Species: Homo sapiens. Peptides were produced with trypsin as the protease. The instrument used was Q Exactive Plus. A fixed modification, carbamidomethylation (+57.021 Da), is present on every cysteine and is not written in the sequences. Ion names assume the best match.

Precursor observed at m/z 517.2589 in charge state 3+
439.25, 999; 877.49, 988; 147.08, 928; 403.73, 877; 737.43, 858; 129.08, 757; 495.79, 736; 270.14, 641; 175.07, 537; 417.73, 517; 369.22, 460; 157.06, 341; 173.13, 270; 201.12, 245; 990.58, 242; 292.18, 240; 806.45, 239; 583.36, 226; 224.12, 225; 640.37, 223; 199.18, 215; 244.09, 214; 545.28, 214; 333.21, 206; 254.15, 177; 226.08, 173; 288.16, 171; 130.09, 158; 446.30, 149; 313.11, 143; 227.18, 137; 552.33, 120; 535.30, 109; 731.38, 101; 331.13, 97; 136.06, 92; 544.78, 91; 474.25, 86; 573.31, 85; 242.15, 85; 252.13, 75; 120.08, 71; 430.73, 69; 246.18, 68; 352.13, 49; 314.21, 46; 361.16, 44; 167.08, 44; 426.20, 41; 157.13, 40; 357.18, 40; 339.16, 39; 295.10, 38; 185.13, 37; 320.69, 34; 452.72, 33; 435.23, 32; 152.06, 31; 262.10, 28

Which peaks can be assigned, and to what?
y_2 = 246.18; y_3 = 333.21; y_4 = 446.30; y_5 = 583.36; y_5^2+ = 292.18; y_6 = 640.37; y_6^2+ = 320.69; y_7 = 737.43; y_7^2+ = 369.22; y_8^2+ = 452.72; y_10^2+ = 544.78; b_2 = 175.07; b_3 = 262.10; y_1-17 = 130.09; y_8-98 = 806.45; y_8-98^2+ = 403.73; y_9-98 = 877.49; y_9-98^2+ = 439.25; y_10-98 = 990.58; y_10-98^2+ = 495.79; y_11-98^2+ = 552.33; b_2-18 = 157.06; b_3-18 = 244.09; b_4-18 = 331.13; a_2 = 147.08; int(LA-28) = 157.13; int(SL-28) = 173.13; int(LA) = 185.13; int(LL-28) = 199.18; int(SL) = 201.12; int(LL) = 227.18; int(SSL-18) = 270.14; int(SSL) = 288.16; int(SLL) = 314.21; int(LAS(ph)) = 352.13

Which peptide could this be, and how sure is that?
- SSSSLLAS(ph)PGHISVK - confident